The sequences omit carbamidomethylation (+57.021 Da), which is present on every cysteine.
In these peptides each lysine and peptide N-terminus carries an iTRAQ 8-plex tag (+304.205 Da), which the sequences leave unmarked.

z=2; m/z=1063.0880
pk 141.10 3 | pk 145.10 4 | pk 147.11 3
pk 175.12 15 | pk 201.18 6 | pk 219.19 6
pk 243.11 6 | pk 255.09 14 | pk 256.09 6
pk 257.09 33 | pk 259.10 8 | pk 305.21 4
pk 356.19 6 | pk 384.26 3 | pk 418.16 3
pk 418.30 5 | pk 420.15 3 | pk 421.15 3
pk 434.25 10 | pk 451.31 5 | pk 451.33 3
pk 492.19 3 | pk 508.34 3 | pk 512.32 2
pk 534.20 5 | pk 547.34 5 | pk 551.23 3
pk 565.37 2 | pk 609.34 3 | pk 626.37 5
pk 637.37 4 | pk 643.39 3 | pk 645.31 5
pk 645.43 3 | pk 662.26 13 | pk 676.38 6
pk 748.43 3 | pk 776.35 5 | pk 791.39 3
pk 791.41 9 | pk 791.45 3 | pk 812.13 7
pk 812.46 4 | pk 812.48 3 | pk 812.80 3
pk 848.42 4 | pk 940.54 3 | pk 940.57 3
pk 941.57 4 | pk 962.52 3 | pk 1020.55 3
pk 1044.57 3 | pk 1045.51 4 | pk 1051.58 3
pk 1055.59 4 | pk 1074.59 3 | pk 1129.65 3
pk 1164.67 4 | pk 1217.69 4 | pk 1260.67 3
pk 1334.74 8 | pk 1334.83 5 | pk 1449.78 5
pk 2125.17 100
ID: EIEN(deam)GILWEVEGK (very strong)
Modified residues: deamidation on N4
Precursor mass error: +2.4 ppm
Share of listed intensity explained: 17%
Backbone bonds with an ion: 11 of 12
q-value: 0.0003
Precursor neutral mass: 2124.161 Da
Assigned peaks: 434.25 -> b1, 451.31 -> y1, 508.34 -> y2, 547.34 -> b2, 637.37 -> y3, 676.38 -> b3, 791.41 -> b4, 848.42 -> b5, 1051.58 -> y6, 1074.59 -> b7, 1164.67 -> y7, 1260.67 -> b8, 1334.74 -> y9, 1449.78 -> y10

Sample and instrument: The sample was obtained from Arachis hypogaea. The digest was prepared with trypsin. Acquisition was done on TripleTOF 5600.